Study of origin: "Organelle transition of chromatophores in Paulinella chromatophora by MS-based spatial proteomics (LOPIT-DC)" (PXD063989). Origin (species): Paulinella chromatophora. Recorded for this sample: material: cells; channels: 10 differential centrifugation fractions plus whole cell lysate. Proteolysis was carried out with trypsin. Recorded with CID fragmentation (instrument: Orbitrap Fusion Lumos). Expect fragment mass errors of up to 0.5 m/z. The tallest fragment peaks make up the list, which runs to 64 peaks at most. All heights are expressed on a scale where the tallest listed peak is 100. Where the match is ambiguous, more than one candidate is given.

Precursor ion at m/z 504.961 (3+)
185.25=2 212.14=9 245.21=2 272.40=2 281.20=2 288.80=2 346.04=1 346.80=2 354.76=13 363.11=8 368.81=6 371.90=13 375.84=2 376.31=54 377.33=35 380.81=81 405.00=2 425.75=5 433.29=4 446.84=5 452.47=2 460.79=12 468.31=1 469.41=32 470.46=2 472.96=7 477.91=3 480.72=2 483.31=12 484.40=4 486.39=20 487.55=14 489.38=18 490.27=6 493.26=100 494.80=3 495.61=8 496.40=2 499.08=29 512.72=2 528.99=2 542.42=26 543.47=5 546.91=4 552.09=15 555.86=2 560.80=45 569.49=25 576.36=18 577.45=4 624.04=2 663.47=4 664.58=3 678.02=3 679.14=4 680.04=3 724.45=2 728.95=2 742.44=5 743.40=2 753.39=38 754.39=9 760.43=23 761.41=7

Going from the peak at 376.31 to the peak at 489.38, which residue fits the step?
It works out to 113.07, which fits leucine or isoleucine (L/I) (residue mass 113.08).

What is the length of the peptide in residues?
The peptide has 12 residues.

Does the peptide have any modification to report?
Yes, the peptide carries a TMT 6/10/11-plex tag on K12.

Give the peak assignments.
376.31: y1, 489.38: y2, 576.36: y3, 663.47: y4, 760.43: y5, 380.81: y5++, 486.39: y7++, 542.42: b5, 753.39: b7, 425.75: b8++, 469.41: b9++, 569.49: b11++, 742.44: y5-H2O, 499.08: p-H2O+++, 490.27: y2 13C, 577.45: y3 13C, 743.40: y5-H2O 13C, 754.39: b7 13C, 761.41: y5 13C

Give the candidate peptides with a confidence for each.
#1 RIGTNPNPSSLK[TMT6plex] | very strong